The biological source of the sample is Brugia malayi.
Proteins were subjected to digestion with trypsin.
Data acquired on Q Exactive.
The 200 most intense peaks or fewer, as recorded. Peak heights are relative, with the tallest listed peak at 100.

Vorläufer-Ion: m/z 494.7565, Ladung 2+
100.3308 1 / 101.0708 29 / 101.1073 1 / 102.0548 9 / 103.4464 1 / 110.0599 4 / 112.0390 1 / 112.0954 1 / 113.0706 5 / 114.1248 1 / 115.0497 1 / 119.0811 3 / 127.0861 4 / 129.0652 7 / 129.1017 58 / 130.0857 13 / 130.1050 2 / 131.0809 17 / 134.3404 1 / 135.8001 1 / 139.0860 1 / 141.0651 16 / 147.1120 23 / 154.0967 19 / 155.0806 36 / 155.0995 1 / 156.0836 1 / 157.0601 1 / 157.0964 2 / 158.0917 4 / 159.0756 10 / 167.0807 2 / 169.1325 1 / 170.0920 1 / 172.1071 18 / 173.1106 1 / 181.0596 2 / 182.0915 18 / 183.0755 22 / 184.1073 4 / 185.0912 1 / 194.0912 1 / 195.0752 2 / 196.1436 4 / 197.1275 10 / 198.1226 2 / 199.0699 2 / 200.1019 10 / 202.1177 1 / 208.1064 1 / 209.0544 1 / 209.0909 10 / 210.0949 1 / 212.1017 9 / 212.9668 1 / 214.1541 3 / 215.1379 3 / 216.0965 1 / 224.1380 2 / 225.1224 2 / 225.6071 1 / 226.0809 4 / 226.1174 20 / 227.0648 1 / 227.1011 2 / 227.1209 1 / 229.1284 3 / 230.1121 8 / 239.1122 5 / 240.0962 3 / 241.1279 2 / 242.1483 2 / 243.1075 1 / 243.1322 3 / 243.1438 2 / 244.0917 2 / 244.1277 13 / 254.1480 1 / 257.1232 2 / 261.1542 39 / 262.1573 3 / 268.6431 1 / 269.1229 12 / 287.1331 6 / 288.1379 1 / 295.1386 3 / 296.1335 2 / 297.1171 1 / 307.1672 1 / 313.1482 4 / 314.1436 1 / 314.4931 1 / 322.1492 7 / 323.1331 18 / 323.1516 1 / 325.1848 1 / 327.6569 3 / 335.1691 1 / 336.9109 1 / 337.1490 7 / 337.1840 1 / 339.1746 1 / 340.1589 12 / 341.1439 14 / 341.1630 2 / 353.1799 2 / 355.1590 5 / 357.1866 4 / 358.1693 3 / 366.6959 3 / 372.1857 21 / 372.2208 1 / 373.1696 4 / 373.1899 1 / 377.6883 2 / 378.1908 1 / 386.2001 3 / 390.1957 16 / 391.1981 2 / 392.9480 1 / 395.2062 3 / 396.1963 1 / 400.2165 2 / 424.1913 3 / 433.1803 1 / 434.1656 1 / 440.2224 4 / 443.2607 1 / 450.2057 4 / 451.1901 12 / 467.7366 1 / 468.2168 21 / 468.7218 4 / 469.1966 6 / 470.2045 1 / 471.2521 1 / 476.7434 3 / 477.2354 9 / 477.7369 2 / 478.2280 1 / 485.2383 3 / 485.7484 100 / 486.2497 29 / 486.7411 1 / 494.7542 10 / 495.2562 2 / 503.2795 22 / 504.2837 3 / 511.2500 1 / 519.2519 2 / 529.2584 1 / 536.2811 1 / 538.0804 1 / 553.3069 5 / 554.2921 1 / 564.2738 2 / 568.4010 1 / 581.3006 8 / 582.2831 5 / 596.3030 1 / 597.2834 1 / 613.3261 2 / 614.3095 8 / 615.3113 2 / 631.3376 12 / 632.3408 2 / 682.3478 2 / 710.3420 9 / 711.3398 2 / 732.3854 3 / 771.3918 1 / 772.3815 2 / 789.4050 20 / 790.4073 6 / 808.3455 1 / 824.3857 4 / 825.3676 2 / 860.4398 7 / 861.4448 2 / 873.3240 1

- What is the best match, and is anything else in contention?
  {"QAGTQIENK": "99%"}

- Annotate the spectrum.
  147.11 → y1+
261.15 → y2+
390.20 → y3+
503.28 → y4+
631.34 → y5+
732.39 → y6+
366.70 → y6++
789.41 → y7+
395.21 → y7++
860.44 → y8+
200.10 → b2+
257.12 → b3+
358.17 → b4+
129.10 → y1-H2O+
130.09 → y1-NH3+
243.14 → y2-H2O+
244.13 → y2-NH3+
372.19 → y3-H2O+
373.17 → y3-NH3+
613.33 → y5-H2O+
614.31 → y5-NH3+
307.17 → y5-H2O++
771.39 → y7-H2O+
772.38 → y7-NH3+
386.20 → y7-H2O++
182.09 → b2-H2O+
183.08 → b2-NH3+
239.11 → b3-H2O+
240.10 → b3-NH3+
340.16 → b4-H2O+
341.14 → b4-NH3+
468.22 → b5-H2O+
469.20 → b5-NH3+
581.30 → b6-H2O+
582.28 → b6-NH3+
710.34 → b7-H2O+
824.39 → b8-H2O+
825.37 → b8-NH3+
101.07 → a1+
172.11 → a2+
229.13 → a3+
485.75 → parent-H2O++
494.75 → parent++
129.07 → int AG
131.08 → int GT-CO
141.07 → int GT-H2O
159.08 → int GT
202.12 → int TQ-CO
212.10 → int TQ-H2O
214.15 → int QI-CO
215.14 → int IE-CO
216.10 → int EN-CO
225.12 → int IE-H2O
226.08 → int EN-H2O
230.11 → int TQ
242.15 → int QI
243.13 → int IE
244.09 → int EN
269.12 → int GTQ-H2O
287.13 → int GTQ
400.22 → int GTQI
101.11 → imm K
102.05 → imm E
130.11 → y1-H2O+ isotope
173.11 → a2+ isotope
262.16 → y2+ isotope
288.14 → int GTQ isotope
341.16 → b4-H2O+ isotope
373.19 → y3-H2O+ isotope
391.20 → y3+ isotope
470.20 → b5-NH3+ isotope
486.25 → parent-H2O++ isotope
495.26 → parent++ isotope
504.28 → y4+ isotope
615.31 → y5-NH3+ isotope
632.34 → y5+ isotope
711.34 → b7-H2O+ isotope
790.41 → y7+ isotope
861.44 → y8+ isotope

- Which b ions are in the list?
  b2, b3 and b4.

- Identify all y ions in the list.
  y1, y2, y3, y4, y5, y6, y7 and y8.

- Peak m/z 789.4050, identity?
  m/z: 789.4050 | Ion: y7+ | Description: the last 7 residues (GTQIENK), charge 1+